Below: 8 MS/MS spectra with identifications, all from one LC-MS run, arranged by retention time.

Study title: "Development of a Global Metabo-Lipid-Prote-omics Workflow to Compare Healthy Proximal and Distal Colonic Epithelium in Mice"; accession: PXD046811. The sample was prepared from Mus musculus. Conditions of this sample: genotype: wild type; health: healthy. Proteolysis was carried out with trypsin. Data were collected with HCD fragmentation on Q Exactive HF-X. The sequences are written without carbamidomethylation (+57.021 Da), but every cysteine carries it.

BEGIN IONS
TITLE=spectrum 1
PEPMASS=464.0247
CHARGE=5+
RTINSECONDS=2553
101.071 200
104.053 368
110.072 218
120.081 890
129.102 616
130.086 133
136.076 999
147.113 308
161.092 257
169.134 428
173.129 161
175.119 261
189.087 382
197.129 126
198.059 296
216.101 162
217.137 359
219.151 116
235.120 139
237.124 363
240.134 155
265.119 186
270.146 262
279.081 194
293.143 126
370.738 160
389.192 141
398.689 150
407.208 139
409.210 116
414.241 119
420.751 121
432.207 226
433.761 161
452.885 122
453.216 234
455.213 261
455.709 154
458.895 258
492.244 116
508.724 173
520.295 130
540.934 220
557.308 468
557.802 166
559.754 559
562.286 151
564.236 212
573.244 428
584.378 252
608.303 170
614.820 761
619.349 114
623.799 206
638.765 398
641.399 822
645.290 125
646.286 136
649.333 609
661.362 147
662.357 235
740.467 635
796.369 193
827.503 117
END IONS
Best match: APHDFQFVQKPDESGPHSHR
Confidence in the match: good, 90%
Elemental formula: C102H146N32O31
Precursor mass error: +1.7 ppm
Bond coverage: 5 of 19
Interpreted peaks: Imm-F at 120.081 | y10++ at 559.754 | y1 at 175.119 | y14+++ at 540.934 | Imm-H at 110.072 | y11++ at 623.799 | Imm-Q at 101.071 | y7++ at 389.192
Probable second peptide in the scan: TSVGPVIQK (2+, m/z 464.78): y1 at 147.113 | b2 at 189.087 | y5 at 584.378 | y6 at 641.399 | y7 at 740.467 | y8 at 827.503

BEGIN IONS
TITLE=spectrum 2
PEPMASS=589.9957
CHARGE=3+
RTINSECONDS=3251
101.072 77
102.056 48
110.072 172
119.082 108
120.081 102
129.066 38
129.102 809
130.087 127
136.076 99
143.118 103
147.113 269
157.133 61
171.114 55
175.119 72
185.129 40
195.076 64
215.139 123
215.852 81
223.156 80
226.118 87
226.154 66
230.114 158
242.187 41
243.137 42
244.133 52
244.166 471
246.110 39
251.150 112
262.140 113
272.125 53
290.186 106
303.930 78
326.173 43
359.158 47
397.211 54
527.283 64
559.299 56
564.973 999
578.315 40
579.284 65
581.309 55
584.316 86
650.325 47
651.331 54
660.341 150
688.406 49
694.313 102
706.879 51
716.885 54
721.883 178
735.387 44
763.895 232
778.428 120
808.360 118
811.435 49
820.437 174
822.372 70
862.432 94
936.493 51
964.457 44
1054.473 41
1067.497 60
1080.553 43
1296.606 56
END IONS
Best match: KLGGPQEEQIKNAIDK
Confidence in the match: good, 90%
Elemental formula: C76H130N22O26
Precursor mass error: +7.1 ppm
Bond coverage: 7 of 15
Interpreted peaks: y1-H2O at 129.102 | y1 at 147.113 | y14++ at 763.895 | y15++ at 820.437 | y1-NH3 at 130.087 | y2 at 262.140 | p-NH3+++ at 584.316 | Imm-Q at 101.072 | y2-H2O at 244.133 | y12++ at 706.879 | y6 at 688.406 | b15++ at 811.435 | Imm-E at 102.056 | y13++ at 735.387 | b2 at 242.187

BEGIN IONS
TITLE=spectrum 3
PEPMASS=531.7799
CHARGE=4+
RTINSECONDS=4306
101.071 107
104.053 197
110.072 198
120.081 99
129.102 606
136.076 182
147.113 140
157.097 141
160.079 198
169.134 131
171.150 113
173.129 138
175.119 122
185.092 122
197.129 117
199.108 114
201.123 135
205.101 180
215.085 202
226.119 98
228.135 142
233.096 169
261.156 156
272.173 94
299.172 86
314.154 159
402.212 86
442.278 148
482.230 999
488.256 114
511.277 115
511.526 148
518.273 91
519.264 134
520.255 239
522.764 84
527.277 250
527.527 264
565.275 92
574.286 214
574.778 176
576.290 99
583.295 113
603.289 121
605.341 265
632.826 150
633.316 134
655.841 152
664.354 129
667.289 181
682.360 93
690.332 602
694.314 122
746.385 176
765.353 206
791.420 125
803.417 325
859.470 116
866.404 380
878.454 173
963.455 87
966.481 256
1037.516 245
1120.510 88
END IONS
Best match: QGIVHLDLKPENIM[Oxidation]CVNK
Confidence in the match: good, 90%
Elemental formula: C91H154N26O28S2
Precursor mass error: +1.8 ppm
Bond coverage: 7 of 17
Interpreted peaks: y1-H2O at 129.102 | p-NH3++++ at 527.527 | p-H2O++++ at 527.277 | y4 at 520.255 | Imm-H at 110.072 | Imm-M at 104.053 | y5 at 667.289 | b7-NH3 at 746.385 | y2 at 261.156 | y1 at 147.113 | b12-NH3++ at 664.354 | y5-CH4SO at 603.289 | b8-NH3 at 859.470 | a1 at 101.071 | y14+++ at 576.290 | b5-NH3 at 518.273 | y9 at 1120.510 | b3 at 299.172

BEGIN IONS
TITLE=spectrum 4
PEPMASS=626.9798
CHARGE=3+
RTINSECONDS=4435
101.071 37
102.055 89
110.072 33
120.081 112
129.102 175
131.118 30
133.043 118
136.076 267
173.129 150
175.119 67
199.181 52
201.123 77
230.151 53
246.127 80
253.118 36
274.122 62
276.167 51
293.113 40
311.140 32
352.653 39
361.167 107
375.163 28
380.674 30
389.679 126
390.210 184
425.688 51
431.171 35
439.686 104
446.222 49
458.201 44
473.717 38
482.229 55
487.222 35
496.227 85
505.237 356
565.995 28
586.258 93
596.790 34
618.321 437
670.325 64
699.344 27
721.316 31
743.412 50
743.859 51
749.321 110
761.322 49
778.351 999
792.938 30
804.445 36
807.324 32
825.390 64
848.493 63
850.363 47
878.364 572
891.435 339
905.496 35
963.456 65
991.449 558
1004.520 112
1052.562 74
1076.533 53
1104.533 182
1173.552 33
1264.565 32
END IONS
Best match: TKYFFFDDGNGLKGNR
Confidence in the match: good, 90%
Elemental formula: C86H123N23O25
Precursor mass error: +6.1 ppm
Bond coverage: 5 of 15
Interpreted peaks: Imm-Y at 136.076 | Imm-F at 120.081 | y1 at 175.119 | y12++ at 670.325 | y14++ at 825.390 | b2 at 230.151 | y13++ at 743.859 | y11++ at 596.790
Probable second peptide in the scan: ADRDQYELLCLDNTR (3+, m/z 627.96): y2 at 276.167 | y3 at 390.210 | b4 at 458.201 | y4 at 505.237 | b5 at 586.258 | y5 at 618.321 | b6 at 749.321 | y6 at 778.351 | b7 at 878.364 | y7 at 891.435 | b8 at 991.449 | y8 at 1004.520 | b9 at 1104.533 | b10 at 1264.565

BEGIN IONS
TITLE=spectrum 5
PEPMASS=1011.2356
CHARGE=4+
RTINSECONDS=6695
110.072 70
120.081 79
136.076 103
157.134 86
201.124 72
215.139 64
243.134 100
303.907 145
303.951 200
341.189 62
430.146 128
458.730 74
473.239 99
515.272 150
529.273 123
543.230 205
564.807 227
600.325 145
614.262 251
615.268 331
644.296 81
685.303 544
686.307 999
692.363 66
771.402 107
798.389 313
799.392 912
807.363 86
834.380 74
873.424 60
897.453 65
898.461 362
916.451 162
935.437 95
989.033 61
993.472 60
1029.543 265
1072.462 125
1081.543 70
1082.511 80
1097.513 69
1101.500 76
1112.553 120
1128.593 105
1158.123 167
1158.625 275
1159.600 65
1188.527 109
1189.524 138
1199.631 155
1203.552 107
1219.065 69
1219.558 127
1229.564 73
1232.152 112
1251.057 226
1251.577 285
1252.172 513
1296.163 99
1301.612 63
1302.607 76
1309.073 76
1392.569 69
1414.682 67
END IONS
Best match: AAICSGKVEIVAINDPFIDLNYM[Oxidation]VYM[Oxidation]FQYDSTHGK
Confidence in the match: good, 90%
Elemental formula: C181H273N43O56S3
Precursor mass error: +3.3 ppm
Bond coverage: 15 of 34
Interpreted peaks: b9-H2O at 898.461 | y10++ at 615.268 | b10 at 1029.543 | b11++ at 564.807 | y20++ at 1251.057 | b9 at 916.451 | b12 at 1199.631 | b10++ at 515.272 | b12++ at 600.325 | y20-CH4SO++ iso1 at 1219.558 | y17++ at 1072.462 | y5 at 529.273 | b21-NH3++ at 1112.553 | b15++ at 771.402 | b11 at 1128.593 | Imm-Y at 136.076 | int DPFI at 473.239 | y8 at 935.437 | y7 at 807.363 | y6 at 644.296 | y9 at 1082.511 | Imm-F at 120.081 | b9++ at 458.730 | y20+++ at 834.380 | Imm-H at 110.072 | y20-CH4SO++ at 1219.065 | y11 at 1392.569 | y3 at 341.189 | y34++++ at 993.472

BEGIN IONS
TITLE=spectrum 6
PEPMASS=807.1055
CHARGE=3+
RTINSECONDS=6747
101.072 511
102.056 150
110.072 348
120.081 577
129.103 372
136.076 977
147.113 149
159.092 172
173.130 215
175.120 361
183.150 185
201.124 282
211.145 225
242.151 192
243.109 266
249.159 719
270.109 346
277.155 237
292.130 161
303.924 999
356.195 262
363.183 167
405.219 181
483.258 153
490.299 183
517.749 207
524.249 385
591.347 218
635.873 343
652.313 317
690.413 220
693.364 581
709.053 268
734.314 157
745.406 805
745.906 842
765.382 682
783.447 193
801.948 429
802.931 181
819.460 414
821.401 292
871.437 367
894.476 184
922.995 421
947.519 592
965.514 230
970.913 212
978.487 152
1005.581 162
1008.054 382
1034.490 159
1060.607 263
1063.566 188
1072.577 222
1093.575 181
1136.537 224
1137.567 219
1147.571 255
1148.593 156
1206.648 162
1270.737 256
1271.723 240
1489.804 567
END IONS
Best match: LYQGINQLPSVIQALEKYEGR
Confidence in the match: firm, 99%
Elemental formula: C109H175N29O33
Precursor mass error: +1.6 ppm
Bond coverage: 11 of 20
Interpreted peaks: Imm-Y at 136.076 | y13++ iso1 at 745.906 | y13++ at 745.406 | a2 at 249.159 | y13 at 1489.804 | Imm-Q at 101.072 | y14++ at 801.948 | y16++ at 922.995 | y4 at 524.249 | y18++ at 1008.054 | y1 at 175.120 | int INQ at 356.195 | b2 at 277.155 | y8 at 965.514 | y19-NH3++ at 1063.566 | y7 at 894.476 | b3 at 405.219 | y9 at 1093.575 | y10 at 1206.648 | y8++ at 483.258 | Imm-E at 102.056

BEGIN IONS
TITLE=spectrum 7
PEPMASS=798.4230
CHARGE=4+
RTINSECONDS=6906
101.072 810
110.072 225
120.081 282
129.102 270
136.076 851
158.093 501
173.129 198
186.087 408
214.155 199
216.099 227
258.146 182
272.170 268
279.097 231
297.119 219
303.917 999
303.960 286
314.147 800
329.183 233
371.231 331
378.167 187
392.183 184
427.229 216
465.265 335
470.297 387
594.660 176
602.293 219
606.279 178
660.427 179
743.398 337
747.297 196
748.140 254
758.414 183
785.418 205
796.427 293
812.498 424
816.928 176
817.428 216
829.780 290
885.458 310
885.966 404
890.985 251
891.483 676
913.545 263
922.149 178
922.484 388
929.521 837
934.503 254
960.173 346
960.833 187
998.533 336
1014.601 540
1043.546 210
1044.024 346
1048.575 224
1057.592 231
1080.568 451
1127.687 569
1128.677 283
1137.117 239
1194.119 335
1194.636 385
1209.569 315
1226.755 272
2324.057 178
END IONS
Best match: NAQLDYVDLYIIHFPM[Oxidation]ALQPGDKLFPR
Confidence in the match: good, 90%
Elemental formula: C149H224N36O40S
Precursor mass error: +9.6 ppm
Bond coverage: 12 of 26
Interpreted peaks: Imm-Y at 136.076 | y8 at 929.521 | Imm-Q at 101.072 | b3 at 314.147 | a2 at 158.093 | b2 at 186.087 | y15++ iso1 at 885.966 | y23+++ iso1 at 922.484 | y13++ at 743.398 | y17++ at 998.533 | y8++ at 465.265 | y20++ at 1194.119 | y15++ at 885.458 | y20+++ at 796.427 | Imm-F at 120.081 | y2 at 272.170 | y9 at 1057.592 | Imm-H at 110.072 | b3-NH3 at 297.119 | y14++ iso1 at 817.428 | b4 at 427.229 | int DYV at 378.167 | int LDY at 392.183 | y6-NH3 at 758.414 | y5 at 660.427 | y23+++ at 922.149 | y14++ at 816.928

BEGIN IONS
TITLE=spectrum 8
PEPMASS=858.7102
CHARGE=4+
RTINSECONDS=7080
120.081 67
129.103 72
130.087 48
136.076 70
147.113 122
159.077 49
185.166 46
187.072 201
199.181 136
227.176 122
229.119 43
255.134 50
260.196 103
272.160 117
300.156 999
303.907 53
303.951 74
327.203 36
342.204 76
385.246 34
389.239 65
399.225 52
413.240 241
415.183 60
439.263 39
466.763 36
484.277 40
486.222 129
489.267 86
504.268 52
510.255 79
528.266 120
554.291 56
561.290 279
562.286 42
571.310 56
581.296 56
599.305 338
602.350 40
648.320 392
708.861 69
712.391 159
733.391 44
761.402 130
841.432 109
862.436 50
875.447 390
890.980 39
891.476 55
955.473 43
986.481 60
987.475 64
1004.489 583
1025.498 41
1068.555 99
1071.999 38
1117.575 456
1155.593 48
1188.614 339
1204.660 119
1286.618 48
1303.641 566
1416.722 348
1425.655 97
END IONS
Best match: ILPNKVDPLVSLMMVEKVPDSTYEMIGGLDK
Confidence in the match: good, 90%
Elemental formula: C153H255N35O47S3
Precursor mass error: +9.2 ppm
Bond coverage: 9 of 30
Interpreted peaks: a2 at 199.181 | b2 at 227.176 | y1 at 147.113 | y13 at 1425.655 | y5 at 489.267 | y1-H2O at 129.103 | Imm-Y at 136.076 | y8 at 862.436 | y1-NH3 at 130.087 | y7 at 733.391 | y9 at 1025.498 | y6 at 602.350 | b8++ at 439.263
Probable second peptide in the scan: DAILDALENLSGDELK (2+, m/z 858.44): b2 at 187.072 | y2 at 260.196 | b3 at 300.156 | y3 at 389.239 | b4 at 413.240 | y4 at 504.268 | b5 at 528.266 | y5 at 561.290 | b6 at 599.305 | y6 at 648.320 | b7 at 712.391 | y7 at 761.402 | b8 at 841.432 | y8 at 875.447 | b9 at 955.473 | y9 at 1004.489 | b10 at 1068.555 | y10 at 1117.575 | b11 at 1155.593 | y11 at 1188.614 | y12 at 1303.641 | y13 at 1416.722